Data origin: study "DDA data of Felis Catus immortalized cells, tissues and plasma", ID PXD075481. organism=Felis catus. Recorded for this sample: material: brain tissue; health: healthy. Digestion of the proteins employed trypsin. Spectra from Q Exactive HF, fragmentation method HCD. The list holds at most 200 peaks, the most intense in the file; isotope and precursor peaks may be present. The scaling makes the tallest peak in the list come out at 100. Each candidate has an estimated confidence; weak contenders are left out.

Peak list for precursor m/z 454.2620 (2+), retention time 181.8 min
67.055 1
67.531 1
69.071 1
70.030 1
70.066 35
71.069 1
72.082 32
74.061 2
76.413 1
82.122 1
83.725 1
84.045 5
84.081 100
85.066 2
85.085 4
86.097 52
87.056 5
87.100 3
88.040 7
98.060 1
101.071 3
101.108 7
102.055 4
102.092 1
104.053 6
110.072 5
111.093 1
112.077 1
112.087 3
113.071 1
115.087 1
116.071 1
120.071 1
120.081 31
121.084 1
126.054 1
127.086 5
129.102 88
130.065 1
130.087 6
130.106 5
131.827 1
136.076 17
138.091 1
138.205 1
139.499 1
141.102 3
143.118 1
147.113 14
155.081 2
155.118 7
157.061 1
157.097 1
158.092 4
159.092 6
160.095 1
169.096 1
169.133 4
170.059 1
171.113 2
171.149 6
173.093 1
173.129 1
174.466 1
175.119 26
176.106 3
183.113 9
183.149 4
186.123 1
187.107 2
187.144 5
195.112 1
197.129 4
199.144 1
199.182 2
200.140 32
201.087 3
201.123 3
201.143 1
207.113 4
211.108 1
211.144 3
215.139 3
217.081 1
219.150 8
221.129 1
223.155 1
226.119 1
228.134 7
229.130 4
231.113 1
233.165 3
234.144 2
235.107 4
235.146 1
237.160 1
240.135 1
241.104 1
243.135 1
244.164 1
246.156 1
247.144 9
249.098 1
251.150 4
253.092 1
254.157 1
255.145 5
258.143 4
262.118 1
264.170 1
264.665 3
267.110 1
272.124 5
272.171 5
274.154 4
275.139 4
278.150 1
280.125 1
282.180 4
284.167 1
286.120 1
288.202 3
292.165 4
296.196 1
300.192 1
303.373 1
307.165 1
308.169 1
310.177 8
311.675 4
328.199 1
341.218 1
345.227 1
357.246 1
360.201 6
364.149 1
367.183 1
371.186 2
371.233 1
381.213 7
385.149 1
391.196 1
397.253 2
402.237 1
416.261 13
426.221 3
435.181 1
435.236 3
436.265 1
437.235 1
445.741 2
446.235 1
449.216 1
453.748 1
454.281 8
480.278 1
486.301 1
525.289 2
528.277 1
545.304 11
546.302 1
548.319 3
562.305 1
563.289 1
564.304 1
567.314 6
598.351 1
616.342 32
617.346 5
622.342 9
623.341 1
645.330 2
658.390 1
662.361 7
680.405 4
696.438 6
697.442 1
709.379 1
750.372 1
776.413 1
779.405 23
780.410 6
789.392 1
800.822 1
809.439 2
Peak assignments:
175.12	y1
246.16	y2
345.23	y3
416.26	y4
545.30	y5
616.34	y6
779.41	y7
292.17	b2
158.09	y1-NH3
229.13	y2-NH3
328.20	y3-NH3
528.28	y5-NH3
274.15	b2-H2O
275.14	b2-NH3
645.33	b6-NH3
101.11	a1
264.17	a2
445.74	precursor-NH3²⁺
272.12	int AEA
364.15	int YAE
72.08	Imm-V
84.05	Imm-E-H2O
84.08	Imm-K-NH3
102.06	Imm-E
112.09	Imm-R-NH3
136.08	Imm-Y
85.09	Imm-K-NH3 isotope
546.30	y5 isotope
617.35	y6 isotope
780.41	y7 isotope
ID: KYAEAVAR
Probability correct: 0.90
Theoretical neutral mass: 906.4923 Da
Mass error: +18.9 ppm
Share of listed intensity explained: 35%
Bonds covered: 7 of 7
Protein match: Phosphoglycerate kinase (PGK1, A0ABI7VS88)
Location: 323-330
Organism: Felis catus
Order not fixed by the main ion series: none